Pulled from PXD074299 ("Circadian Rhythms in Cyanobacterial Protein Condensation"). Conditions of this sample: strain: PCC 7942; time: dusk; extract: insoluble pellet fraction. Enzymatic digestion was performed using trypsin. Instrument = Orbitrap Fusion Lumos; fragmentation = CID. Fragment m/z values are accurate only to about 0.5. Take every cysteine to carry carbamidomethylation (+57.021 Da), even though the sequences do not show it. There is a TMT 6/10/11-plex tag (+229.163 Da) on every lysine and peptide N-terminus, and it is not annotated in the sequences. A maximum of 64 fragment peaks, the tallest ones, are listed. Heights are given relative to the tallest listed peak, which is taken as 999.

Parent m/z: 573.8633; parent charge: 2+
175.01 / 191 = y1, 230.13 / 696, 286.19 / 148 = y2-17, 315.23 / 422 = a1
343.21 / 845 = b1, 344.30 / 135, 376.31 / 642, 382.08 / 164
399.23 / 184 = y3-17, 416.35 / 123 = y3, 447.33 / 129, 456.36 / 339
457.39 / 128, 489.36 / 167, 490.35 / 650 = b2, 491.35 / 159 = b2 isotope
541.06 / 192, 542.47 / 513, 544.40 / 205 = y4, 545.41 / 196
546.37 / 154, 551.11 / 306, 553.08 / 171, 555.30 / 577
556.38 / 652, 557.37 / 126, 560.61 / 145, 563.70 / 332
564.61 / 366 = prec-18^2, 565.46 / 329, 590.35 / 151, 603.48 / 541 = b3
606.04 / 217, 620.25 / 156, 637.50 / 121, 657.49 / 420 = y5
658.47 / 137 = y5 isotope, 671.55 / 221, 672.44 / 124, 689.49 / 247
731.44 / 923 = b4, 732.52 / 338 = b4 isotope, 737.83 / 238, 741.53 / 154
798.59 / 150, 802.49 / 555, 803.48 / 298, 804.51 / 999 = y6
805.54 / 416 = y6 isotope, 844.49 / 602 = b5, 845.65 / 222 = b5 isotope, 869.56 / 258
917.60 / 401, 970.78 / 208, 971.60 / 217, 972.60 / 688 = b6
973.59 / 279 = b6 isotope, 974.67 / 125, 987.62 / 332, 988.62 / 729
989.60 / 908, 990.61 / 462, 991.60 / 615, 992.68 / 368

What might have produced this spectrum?
LFIQLQR (high, 99%)